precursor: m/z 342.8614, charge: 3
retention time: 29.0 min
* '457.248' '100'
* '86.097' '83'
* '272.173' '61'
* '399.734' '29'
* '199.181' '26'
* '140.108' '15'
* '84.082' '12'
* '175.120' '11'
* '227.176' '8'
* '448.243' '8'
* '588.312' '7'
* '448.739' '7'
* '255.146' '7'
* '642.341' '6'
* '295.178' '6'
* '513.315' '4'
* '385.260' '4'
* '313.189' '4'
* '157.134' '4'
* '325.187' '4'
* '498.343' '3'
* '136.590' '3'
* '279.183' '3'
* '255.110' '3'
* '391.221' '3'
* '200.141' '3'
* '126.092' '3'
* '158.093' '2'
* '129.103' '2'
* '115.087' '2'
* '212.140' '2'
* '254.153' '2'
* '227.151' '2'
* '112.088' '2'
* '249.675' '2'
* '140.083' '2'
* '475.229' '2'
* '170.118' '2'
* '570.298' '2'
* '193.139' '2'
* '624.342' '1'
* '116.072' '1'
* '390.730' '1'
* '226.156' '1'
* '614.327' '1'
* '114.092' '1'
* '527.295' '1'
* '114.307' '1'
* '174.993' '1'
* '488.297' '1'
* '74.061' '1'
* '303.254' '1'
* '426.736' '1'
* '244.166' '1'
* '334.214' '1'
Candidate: IDREGK[Propionyl]PR
P(correct): 0.90
Other possibilities: nothing close
PTMs: propionylation on K6; Chemical formula: C43H75N15O14; Bond coverage: 5 of 7; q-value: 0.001; Protein: Small ribosomal subunit protein eS12 (RPS12, P25398); Residues: 94-101; Organism: Homo sapiens; Measured neutral mass: 1025.562 Da
Annotated peaks: imm(L/I) = 86.097, imm(R-NH3) = 112.088, y2^2 = 136.590, y1-NH3 = 158.093, y1 = 175.120, y2-NH3 = 255.146, y2 = 272.173, y6-H2O^2 = 390.730, y6-NH3^2 = 391.221, y6^2 = 399.734, b7^2 = 426.736, y7-H2O^2 = 448.243, y7-NH3^2 = 448.739, y7^2 = 457.248, y4 = 513.315, int. REGK[Propionyl] = 527.295, y5-H2O = 624.342

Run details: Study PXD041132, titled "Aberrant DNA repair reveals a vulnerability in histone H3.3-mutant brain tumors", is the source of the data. The sample was prepared from Homo sapiens. Recorded for this sample: strain: U2OS; material: cells (histone gel bands from total extract). Digest: trypsin. Which instrument and fragmentation? Q Exactive HF and HCD.